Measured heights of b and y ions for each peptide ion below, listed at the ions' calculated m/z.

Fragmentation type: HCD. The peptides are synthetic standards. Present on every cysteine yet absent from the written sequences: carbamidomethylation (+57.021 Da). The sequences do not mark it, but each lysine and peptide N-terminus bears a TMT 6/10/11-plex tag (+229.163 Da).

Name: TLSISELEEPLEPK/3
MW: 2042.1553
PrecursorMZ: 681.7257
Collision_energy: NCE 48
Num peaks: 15
237.168 4 y2^2+
331.218 17 b1
376.276 31 y1
444.302 16 b2
473.328 100 y2
531.334 45 b3
602.371 7 y3
644.418 19 b4
715.455 5 y4
731.450 22 b5
812.508 8 y5
860.493 37 b6
973.577 7 b7
1102.619 3 b8
1231.662 2 b9

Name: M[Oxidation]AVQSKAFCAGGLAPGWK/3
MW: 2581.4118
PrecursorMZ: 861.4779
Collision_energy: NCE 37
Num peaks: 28
358.718 5 y4^2+
376.276 35 y1
377.206 5 b1
394.237 2 y5^2+
448.243 3 b2
547.311 3 b3
562.355 9 y2
595.852 2 b7^2+
619.377 12 y3
669.386 3 b8^2+
675.370 2 b4
716.429 100 y4
749.402 4 b9^2+
787.466 23 y5
841.942 5 b12^2+
898.484 6 b13^2+
900.550 6 y6
911.016 5 y13^2+
934.002 4 b14^2+
954.532 4 y14^2+
957.572 5 y7
1014.593 13 y8
1018.561 3 y15^2+
1068.095 4 y16^2+
1085.630 7 y9
1103.614 6 y17^2+
1245.661 6 y10
1392.730 4 y11

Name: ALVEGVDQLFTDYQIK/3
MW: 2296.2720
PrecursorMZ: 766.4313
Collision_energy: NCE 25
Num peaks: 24
309.213 4 y3^2+
376.276 100 y1
390.744 6 y4^2+
414.291 5 b2
489.360 77 y2
498.782 7 y6^2+
513.360 16 b3
572.316 9 y7^2+
617.418 56 y3
642.402 14 b4
692.887 4 y9^2+
699.424 22 b5
750.401 6 y10^2+
780.482 34 y4
798.492 48 b6
895.509 36 y5
913.519 18 b7
996.556 51 y6
1041.578 53 b8
1143.625 38 y7
1154.662 40 b9
1256.709 5 y8
1301.730 14 b10
1517.805 6 b12

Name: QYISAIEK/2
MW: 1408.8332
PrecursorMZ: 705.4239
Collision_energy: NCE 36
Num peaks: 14
358.229 100 b1
376.276 58 y1
505.318 49 y2
521.292 79 b2
618.402 31 y3
634.376 57 b3
689.440 30 y4
721.408 37 b4
776.472 84 y5
792.445 42 b5
889.556 39 y6
905.529 31 b6
1034.572 24 b7
1052.619 59 y7

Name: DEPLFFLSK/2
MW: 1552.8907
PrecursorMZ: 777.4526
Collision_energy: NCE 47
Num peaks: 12
345.197 100 b1
376.276 28 y1
463.308 29 y2
474.240 56 b2
571.292 32 b3
576.392 16 y3
684.377 33 b4
723.460 11 y4
831.445 19 b5
870.529 6 y5
978.513 6 b6
1080.666 4 y7

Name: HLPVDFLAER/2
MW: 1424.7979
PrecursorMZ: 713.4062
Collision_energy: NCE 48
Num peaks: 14
175.119 70 y1
304.162 7 y2
367.229 100 b1
375.199 7 y3
396.234 8 b5^2+
480.313 38 b2
488.283 4 y4
526.311 2 b7^2+
577.366 1 b3
635.351 26 y5
676.434 1 b4
750.378 2 y6
791.461 6 b5
946.499 3 y8

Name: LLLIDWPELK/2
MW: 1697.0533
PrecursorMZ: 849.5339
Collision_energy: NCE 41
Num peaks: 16
343.254 100 b1
376.276 44 y1
456.338 99 b2
489.360 36 y2
569.422 66 b3
618.402 7 y3
682.506 15 b4
715.455 70 y4
797.533 67 b5
901.534 26 y5
983.613 4 b6
1016.561 8 y6
1129.646 4 y7
1209.708 2 b8
1242.729 2 y8
1355.814 1 y9

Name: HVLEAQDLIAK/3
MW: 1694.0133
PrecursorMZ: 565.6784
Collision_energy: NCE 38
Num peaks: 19
233.652 3 b2^2+
290.194 7 b3^2+
354.716 31 b4^2+
367.229 22 b1
376.276 29 y1
390.234 18 b5^2+
447.313 100 y2
454.264 9 b6^2+
466.298 33 b2
511.777 44 b7^2+
560.397 45 y3
579.382 22 b3
673.481 8 y4
708.424 24 b4
779.461 13 b5
788.508 8 y5
907.520 2 b6
1022.547 14 b7
1135.631 2 b8

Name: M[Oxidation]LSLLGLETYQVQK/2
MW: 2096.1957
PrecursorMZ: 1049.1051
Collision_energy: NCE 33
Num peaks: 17
376.276 100 y1
377.206 28 b1
490.290 7 b2
504.334 70 y2
577.322 10 b3
603.403 46 y3
690.406 26 b4
731.461 42 y4
803.490 37 b5
860.511 19 b6
894.525 29 y5
995.572 50 y6
1124.615 38 y7
1237.699 12 y8
1294.720 67 y9
1407.804 28 y10
1607.921 7 y12